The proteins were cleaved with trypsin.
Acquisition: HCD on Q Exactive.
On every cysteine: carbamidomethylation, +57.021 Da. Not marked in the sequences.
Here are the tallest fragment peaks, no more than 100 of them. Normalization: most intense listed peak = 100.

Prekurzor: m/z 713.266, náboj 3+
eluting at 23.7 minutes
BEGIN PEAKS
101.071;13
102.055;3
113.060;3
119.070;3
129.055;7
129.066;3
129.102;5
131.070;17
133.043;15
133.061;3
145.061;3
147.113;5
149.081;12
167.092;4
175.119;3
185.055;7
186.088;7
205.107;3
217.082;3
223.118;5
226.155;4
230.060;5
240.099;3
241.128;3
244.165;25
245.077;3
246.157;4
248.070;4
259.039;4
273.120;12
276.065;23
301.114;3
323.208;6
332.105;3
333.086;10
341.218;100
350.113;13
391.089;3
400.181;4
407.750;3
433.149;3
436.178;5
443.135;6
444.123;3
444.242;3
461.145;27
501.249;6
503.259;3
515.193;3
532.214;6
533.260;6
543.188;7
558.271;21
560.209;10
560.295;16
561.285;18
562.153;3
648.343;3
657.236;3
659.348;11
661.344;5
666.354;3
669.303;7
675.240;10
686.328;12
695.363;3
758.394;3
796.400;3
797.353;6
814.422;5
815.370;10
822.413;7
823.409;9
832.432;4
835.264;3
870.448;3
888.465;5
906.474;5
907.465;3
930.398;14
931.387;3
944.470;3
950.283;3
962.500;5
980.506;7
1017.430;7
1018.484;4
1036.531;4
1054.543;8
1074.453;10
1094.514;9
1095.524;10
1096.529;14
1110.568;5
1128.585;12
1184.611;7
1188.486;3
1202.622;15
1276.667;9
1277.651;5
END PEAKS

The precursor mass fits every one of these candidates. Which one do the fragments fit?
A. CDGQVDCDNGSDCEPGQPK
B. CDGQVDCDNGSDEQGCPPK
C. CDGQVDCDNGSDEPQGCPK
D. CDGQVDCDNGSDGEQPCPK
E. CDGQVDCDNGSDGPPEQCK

Result: B, CDGQVDCDNGSDEQGCPPK. Per candidate, the matched b and y ions number 14 for A, 17 for B, 15 for C, 15 for D and 13 for E.

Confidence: 99%
Peak assignments: 101.07: Q immonium; 102.06: E immonium; 129.10: y1-18; 133.04: a1; 145.06: int. GS; 147.11: y1; 186.09: int. GQ; 217.08: int. DE-28; 226.16: y2-18; 244.17: y2; 245.08: int. DE; 248.07: a2; 276.07: b2; 301.11: int. DGQ; 323.21: y3-18; 333.09: b3; 341.22: y3; 391.09: int. DCD; 400.18: int. DGQV; 433.15: a4; 443.14: b4-18; 444.12: b4-17; 461.15: b4; 501.25: y4; 532.21: a5; 543.19: b5-17; 558.27: y5; 560.21: b5; 657.24: b6-18; 669.30: y6-17; 675.24: b6; 686.33: y6; 797.35: y7-18; 815.37: y7; 835.26: b7; 930.40: y8; 1017.43: y9; 1074.45: y10; 1188.49: y11